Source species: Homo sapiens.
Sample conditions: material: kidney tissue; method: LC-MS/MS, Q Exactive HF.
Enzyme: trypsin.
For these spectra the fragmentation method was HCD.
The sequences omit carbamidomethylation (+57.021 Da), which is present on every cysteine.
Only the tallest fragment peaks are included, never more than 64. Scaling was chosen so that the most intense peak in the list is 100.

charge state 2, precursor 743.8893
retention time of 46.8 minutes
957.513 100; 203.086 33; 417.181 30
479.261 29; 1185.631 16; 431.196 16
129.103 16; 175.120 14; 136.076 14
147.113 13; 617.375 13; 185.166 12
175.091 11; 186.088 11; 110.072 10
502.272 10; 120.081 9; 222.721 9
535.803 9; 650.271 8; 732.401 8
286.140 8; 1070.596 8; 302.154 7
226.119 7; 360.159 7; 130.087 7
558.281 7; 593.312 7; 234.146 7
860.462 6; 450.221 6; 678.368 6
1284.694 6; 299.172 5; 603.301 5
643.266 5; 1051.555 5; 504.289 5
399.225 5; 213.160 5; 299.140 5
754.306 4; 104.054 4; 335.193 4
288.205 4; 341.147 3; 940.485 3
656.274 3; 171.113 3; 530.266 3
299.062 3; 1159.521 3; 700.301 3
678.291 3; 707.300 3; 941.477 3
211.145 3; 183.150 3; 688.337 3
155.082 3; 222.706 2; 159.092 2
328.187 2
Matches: {"MAVDLPQDISNKR": 0.99}
Mods: none
Molecular formula: C62H107N19O21S
Precursor error: +2.1 ppm
Matched intensity: 62%
Cleavages seen: 10 of 12
Taxon: Homo sapiens
Fragment assignments:
104.054,imm. M
171.113,internal AV
175.091,a2
175.120,y1
183.150,internal LP-28
203.086,b2
211.145,internal LP
226.119,internal PQ
286.140,internal AVD
302.154,b3
328.187,internal VDL
341.147,internal PQD
399.225,internal AVDL
417.181,b4
479.261,y8^2
502.272,a5
504.289,y4
530.266,b5
535.803,y9^2
593.312,y10^2
617.375,y5
678.368,y12^2
732.401,y6
860.462,y7
940.485,y8-17
957.513,y8
1070.596,y9
1185.631,y10
1284.694,y11